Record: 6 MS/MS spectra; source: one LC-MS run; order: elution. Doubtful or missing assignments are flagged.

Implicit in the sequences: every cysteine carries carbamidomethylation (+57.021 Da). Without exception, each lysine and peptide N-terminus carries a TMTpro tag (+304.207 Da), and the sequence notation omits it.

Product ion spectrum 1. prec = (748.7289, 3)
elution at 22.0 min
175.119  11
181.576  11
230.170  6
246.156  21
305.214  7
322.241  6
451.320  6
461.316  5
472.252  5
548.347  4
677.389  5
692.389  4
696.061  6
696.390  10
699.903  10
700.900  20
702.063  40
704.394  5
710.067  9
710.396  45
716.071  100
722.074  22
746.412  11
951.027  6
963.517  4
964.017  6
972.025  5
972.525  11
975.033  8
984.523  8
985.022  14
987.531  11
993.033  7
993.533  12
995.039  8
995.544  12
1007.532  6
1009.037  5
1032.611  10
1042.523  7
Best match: SRES[+79.9663]PRDQKPEAR
Confidence: 99%
Mods: phosphorylation on S4
Theoretical neutral mass: 2243.1669 Da
Error: -0.9 ppm
Order not shown by the fragments: S1-R2, P5-D7, Q8-K9, P10-E11
Labelled peaks:
y1	175.12
y2	246.16
cleaved tag	305.21
y4	472.25
b2	548.35
b3	677.39
y9-NH3++	692.39
y9++	700.90
p-H3PO4+++	716.07
b4-H3PO4	746.41
b11-H3PO4++	951.03
y6	1032.61

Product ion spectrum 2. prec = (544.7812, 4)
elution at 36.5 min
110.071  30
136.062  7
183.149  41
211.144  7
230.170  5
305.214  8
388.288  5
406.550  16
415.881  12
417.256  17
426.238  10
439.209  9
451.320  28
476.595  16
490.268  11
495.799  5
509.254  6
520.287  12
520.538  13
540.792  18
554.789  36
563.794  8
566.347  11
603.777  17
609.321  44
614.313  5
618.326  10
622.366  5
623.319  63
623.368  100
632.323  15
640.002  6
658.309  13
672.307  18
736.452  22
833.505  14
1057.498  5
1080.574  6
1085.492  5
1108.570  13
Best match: TRYGS[+79.9663]QEHPIGDK
Confidence: 50%
Also possible: T[+79.9663]RYGSQEHPIGDK, 45%
Labelled peaks (best match):
immonium H	110.07
internal PI-CO	183.15
internal PI	211.14
cleaved tag	305.21
y5++	417.26
b5-H3PO4++	426.24
y1	451.32
b6-H3PO4++	490.27
p-H3PO4++++	520.29
p-H3PO4++++ isotope	520.54
b7-H3PO4++	554.79
y2	566.35
b7++	603.78
b8-H3PO4++	623.32
y3	623.37
b8++	672.31
y4	736.45
y5	833.51
b7-H3PO4	1108.57

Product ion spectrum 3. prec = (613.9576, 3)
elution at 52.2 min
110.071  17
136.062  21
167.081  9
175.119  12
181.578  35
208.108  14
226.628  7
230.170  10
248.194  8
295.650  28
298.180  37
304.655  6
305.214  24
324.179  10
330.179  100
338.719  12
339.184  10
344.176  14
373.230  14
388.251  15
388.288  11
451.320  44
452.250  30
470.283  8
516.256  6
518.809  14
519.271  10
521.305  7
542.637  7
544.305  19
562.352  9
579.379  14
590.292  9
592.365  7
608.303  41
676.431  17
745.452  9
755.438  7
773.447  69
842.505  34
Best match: M[+15.9949]SS[+79.9663]PPPS[+79.9663]PQK
Confidence: 80%
Also possible: M[+15.9949]S[+79.9663]SPPPS[+79.9663]PQK, 20%
Labelled peaks (best match):
cleaved tag	305.21
y3++	338.72
y4-H3PO4++	373.23
y1	451.32
b1	452.25
y6-H3PO4++	470.28
y7-H3PO4++	518.81
y6++	519.27
y2-NH3	562.35
y2	579.38
b3-H3PO4	608.30
y3	676.43
y4-H3PO4	745.45
y5-H3PO4	842.51

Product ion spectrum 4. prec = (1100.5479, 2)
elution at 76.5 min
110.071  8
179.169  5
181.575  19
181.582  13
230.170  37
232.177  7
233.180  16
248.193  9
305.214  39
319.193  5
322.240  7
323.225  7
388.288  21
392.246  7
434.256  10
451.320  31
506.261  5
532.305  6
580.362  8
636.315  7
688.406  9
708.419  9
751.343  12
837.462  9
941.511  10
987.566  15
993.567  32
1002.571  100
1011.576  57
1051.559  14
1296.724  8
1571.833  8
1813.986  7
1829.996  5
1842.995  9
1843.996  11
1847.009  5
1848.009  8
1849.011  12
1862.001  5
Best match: SAS[+79.9663]RPSS[+79.9663]LIEQEK
Confidence: 45%
Also possible: SAS[+79.9663]RPS[+79.9663]SLIEQEK, 40%; SASRPS[+79.9663]S[+79.9663]LIEQEK, 5%
Labelled peaks (best match):
cleaved tag	305.21
b1	392.25
y1	451.32
b3-H3PO4	532.31
y2	580.36
b4-H3PO4	688.41
y3	708.42
y4	837.46
p-H3PO4++	1051.56

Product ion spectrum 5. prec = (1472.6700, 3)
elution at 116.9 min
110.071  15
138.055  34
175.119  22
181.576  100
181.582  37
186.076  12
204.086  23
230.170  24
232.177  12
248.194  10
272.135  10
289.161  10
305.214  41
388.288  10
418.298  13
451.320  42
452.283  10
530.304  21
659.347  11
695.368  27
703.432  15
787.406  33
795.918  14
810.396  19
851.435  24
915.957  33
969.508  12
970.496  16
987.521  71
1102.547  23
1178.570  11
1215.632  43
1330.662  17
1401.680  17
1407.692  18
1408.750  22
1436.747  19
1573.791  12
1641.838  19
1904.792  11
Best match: FQDDRVTNGVHQEPNTGSS[+79.9663]PGS[+79.9663]PTLDIDQSIEQLNR
Confidence: 65%
Also possible: FQDDRVTNGVHQEPNTGS[+79.9663]SPGS[+79.9663]PTLDIDQSIEQLNR, 15%; FQDDRVTNGVHQEPNT[+79.9663]GSSPGS[+79.9663]PTLDIDQSIEQLNR, 10%
Labelled peaks (best match):
immonium H	110.07
y1	175.12
y2-NH3	272.14
y2	289.16
cleaved tag	305.21
b1	452.28
y4	530.30
y5	659.35
b3	695.37
b11++	787.41
b4	810.40
b12++	851.44
b13++	915.96
y8-H2O	969.51
y8-NH3	970.50
y8	987.52
y9	1102.55
b19-H3PO4++	1178.57
y10	1215.63
y11	1330.66
a10	1408.75
b10	1436.75
b11	1573.79
y14	1641.84

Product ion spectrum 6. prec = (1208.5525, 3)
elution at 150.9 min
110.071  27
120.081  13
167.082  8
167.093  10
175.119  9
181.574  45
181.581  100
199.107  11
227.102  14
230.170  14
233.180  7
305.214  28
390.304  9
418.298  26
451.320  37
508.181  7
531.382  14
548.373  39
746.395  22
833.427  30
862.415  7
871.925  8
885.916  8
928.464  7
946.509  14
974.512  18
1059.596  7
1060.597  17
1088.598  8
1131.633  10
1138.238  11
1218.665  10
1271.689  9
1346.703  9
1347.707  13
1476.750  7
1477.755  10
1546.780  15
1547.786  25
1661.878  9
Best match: LLGSS[+79.9663]DDLS[+79.9663]SDSEGHIAEESALLSPQQAFR
Confidence: 15%
Also possible: LLGSS[+79.9663]DDLSSDS[+79.9663]EGHIAEESALLSPQQAFR, 15%; LLGSS[+79.9663]DDLSS[+79.9663]DSEGHIAEESALLSPQQAFR, 15%; LLGS[+79.9663]SDDLS[+79.9663]SDSEGHIAEESALLSPQQAFR, 15%
Labelled peaks (best match):
immonium H	110.07
immonium F	120.08
y1	175.12
cleaved tag	305.21
a1	390.30
b1	418.30
b2	531.38
y6	746.40
y7	833.43
y8	946.51
b7-H3PO4	974.51
y9	1059.60
y12	1346.70
y12 isotope	1347.71
y14	1546.78
y14 isotope	1547.79

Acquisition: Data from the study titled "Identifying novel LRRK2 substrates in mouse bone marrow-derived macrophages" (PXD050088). The sample comes from Mus musculus. Experimental condition: material: bone marrow-derived macrophages. The proteins were cleaved with trypsin. Acquired on Orbitrap Eclipse with HCD.